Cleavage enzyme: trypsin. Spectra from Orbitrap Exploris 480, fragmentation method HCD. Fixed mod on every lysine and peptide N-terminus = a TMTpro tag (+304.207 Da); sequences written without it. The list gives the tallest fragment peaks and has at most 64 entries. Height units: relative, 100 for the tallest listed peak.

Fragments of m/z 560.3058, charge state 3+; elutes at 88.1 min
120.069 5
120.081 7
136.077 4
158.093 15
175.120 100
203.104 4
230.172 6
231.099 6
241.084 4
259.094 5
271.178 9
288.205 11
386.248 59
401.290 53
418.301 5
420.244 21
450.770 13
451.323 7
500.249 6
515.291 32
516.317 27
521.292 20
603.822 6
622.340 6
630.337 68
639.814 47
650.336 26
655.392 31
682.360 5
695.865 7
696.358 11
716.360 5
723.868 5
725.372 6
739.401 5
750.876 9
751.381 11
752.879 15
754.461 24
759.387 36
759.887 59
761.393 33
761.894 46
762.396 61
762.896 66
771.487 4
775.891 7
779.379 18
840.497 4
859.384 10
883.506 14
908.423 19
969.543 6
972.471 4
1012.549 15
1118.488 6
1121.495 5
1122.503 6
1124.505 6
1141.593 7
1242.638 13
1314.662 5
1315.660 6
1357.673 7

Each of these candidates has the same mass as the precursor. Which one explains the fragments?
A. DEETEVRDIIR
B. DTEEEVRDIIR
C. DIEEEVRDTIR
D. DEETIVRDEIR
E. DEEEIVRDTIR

Chosen: B (DTEEEVRDIIR).

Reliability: 99%
Fragment matches: 175.120 y1, 288.205 y2, 401.290 y3, 516.317 y4, 771.487 y6, 386.248 y6++, 450.770 y7++, 515.291 y8++, 630.337 y10++, 420.244 b1, 521.292 b2, 650.336 b3, 779.379 b4, 908.423 b5, 639.814 b8++, 696.358 b9++, 158.093 y1-NH3, 271.178 y2-NH3, 655.392 y5-NH3, 754.461 y6-NH3, 883.506 y7-NH3, 1012.549 y8-NH3, 1141.593 y9-NH3, 1242.638 y10-NH3, 622.340 a3, 751.381 a4, 203.104 TE-CO internal, 231.099 TE internal, 241.084 EE-H2O internal, 259.094 EE internal, 500.249 EVRD internal